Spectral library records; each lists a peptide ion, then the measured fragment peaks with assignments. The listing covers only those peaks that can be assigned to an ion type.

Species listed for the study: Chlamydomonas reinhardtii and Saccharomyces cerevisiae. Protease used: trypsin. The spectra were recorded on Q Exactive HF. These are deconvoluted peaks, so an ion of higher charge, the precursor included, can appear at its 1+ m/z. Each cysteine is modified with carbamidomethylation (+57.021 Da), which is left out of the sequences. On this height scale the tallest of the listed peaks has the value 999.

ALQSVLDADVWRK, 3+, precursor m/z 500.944
129.102, 638 = y1-H2O
130.087, 253 = y1-NH3
147.113, 254 = y1
157.134, 999 = a2
185.129, 298 = b2
489.293, 185 = y3
588.366, 282 = y4
649.851, 117 = y11-H2O 2+
703.393, 308 = y5
774.427, 558 = y6
889.451, 623 = y7
1002.540, 638 = y8
1188.639, 114 = y10
1299.681, 221 = y11-NH3
Reliability: 0.99